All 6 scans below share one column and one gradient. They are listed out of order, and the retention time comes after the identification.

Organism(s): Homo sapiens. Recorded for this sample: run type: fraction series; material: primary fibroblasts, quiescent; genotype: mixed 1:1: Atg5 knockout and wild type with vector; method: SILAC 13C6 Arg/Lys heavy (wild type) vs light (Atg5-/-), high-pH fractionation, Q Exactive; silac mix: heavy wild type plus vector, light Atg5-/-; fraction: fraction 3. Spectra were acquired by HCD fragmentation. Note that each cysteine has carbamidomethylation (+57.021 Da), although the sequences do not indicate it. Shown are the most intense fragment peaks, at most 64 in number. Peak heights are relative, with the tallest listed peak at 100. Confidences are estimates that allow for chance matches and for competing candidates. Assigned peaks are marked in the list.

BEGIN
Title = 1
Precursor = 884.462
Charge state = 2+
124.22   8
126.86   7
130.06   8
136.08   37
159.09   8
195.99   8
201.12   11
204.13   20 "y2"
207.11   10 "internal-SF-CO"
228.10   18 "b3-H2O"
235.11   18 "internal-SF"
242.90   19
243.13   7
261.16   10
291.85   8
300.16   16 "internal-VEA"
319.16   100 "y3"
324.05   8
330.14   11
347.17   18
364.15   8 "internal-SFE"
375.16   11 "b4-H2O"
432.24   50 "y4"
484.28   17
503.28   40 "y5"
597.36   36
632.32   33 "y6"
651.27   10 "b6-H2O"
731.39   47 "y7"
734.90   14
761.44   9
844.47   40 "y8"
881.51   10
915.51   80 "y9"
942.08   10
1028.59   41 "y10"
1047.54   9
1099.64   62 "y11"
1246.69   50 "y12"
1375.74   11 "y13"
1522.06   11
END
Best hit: GTSFEFALAIVEALN[+0.9840]GK
Estimated confidence: very strong
RT: 82.3 min

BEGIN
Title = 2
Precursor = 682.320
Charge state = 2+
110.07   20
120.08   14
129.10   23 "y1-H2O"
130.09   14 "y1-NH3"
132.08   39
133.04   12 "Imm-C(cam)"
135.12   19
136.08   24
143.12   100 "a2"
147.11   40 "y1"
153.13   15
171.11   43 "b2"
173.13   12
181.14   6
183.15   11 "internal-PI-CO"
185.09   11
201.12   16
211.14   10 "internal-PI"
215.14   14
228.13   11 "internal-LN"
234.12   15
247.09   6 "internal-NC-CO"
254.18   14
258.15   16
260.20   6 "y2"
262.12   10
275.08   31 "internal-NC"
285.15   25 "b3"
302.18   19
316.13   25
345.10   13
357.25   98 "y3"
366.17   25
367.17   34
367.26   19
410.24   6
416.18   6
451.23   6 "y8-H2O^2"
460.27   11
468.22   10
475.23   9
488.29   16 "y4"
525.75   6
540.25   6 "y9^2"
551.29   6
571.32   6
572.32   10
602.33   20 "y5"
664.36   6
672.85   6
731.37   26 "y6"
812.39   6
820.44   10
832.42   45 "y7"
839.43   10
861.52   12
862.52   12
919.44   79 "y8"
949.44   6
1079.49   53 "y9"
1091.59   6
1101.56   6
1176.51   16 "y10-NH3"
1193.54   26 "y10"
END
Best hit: GLNCSTENMPIK
Estimated confidence: very strong
RT: 39.6 min

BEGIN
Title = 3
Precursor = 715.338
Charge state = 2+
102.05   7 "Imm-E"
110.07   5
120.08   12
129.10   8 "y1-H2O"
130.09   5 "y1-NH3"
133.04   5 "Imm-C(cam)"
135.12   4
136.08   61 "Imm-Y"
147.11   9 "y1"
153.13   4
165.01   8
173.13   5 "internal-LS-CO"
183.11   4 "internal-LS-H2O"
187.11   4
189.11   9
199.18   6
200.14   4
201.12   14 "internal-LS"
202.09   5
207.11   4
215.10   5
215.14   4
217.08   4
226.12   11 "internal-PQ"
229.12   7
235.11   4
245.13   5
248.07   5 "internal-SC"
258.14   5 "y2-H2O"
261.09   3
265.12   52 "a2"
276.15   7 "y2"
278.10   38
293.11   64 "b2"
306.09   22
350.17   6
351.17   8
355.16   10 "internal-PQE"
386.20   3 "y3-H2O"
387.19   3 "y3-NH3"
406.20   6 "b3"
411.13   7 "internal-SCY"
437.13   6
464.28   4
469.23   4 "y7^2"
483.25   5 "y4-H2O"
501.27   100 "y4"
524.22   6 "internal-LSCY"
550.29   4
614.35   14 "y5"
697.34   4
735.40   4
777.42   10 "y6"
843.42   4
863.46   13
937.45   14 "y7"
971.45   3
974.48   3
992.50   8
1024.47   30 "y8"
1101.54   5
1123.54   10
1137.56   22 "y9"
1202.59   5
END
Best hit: YELSCYLPQEK
Estimated confidence: very strong
RT: 53.5 min

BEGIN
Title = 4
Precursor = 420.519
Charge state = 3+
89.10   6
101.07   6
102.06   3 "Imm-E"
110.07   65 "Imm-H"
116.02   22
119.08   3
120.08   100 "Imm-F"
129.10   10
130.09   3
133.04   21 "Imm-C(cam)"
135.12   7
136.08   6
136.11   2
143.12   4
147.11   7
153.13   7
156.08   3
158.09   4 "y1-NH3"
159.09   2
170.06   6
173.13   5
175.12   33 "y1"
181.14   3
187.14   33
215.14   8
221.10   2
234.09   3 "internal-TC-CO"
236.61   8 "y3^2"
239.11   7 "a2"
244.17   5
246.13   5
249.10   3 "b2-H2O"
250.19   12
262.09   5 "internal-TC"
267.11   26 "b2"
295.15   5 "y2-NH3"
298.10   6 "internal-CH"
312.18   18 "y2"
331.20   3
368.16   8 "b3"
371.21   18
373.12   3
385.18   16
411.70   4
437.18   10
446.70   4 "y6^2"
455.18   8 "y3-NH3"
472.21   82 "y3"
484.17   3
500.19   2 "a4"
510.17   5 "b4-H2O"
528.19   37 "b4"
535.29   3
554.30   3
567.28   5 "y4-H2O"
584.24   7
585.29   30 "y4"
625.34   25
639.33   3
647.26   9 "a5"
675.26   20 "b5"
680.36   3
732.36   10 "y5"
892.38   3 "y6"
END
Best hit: HETCFICHR
Estimated confidence: very strong
RT: 28.3 min

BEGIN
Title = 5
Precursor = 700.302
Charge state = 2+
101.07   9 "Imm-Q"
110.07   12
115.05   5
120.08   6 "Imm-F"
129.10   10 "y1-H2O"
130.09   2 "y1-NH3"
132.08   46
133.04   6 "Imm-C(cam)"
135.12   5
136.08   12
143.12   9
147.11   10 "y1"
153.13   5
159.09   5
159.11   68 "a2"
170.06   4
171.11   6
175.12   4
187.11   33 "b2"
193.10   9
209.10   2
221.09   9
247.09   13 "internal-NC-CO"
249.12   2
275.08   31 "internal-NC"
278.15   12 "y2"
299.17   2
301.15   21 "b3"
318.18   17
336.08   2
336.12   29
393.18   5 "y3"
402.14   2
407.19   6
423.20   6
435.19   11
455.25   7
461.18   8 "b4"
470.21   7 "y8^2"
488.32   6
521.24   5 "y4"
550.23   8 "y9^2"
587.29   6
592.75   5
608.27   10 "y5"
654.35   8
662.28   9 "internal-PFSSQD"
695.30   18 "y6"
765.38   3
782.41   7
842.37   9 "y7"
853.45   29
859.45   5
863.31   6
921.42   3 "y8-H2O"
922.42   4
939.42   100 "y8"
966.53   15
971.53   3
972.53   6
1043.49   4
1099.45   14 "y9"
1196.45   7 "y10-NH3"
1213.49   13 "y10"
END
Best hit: SVNCPFSSQDMK
Estimated confidence: very strong
RT: 40.6 min

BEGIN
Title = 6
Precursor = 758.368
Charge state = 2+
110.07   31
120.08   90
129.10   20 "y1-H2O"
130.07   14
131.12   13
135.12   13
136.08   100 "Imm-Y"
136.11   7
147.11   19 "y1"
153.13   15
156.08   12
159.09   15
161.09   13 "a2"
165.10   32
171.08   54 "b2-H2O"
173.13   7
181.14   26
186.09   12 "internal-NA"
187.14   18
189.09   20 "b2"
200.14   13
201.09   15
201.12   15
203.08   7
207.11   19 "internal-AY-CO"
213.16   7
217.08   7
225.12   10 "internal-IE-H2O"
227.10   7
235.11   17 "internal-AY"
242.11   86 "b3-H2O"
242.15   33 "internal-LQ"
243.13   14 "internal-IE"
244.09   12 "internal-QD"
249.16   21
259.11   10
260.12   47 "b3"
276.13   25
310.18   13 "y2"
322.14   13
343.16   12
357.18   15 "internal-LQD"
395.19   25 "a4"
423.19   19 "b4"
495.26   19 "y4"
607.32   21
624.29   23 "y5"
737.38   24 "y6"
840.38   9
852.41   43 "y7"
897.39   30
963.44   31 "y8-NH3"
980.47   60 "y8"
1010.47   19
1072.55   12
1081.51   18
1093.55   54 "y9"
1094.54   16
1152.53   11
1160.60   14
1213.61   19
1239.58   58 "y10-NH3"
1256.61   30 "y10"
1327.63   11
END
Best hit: TSAYLQDIENAYK
Estimated confidence: very strong
RT: 57.0 min